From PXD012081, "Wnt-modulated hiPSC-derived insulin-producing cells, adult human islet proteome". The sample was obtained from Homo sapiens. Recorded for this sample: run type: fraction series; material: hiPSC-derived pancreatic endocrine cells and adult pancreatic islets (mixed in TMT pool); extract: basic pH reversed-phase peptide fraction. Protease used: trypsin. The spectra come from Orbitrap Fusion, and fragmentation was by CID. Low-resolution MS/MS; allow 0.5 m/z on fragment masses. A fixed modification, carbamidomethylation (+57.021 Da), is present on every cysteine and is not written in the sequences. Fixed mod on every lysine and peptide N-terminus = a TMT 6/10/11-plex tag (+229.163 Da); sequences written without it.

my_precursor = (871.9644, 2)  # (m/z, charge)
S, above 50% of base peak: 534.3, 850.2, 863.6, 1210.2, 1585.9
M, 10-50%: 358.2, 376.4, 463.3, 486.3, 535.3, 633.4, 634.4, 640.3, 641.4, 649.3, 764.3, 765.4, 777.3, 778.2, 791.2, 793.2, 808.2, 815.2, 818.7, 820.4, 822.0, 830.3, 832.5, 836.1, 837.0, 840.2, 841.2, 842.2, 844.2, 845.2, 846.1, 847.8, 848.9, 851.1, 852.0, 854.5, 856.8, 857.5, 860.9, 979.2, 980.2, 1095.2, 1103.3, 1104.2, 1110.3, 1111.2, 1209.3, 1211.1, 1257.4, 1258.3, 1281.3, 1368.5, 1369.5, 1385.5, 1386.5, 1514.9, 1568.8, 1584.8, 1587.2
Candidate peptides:
1. QQFMTTQDASK, firm
Calculated mass: 1741.9075 Da; Mass error: +3.9 ppm; Matched intensity: 19%; Cleavages seen: 9 of 10; Protein: Secretagogin (SCGN, O76038); Position in protein: 64-74; Species: Homo sapiens; Residues the ladder does not order: none
Ion assignments:
376.4	y1
463.3	y2
534.3	y3
649.3	y4
777.3	y5
1385.5	y10
358.2	b1
486.3	b2
633.4	b3
764.3	b4
535.3	y3 isotope
634.4	b3 isotope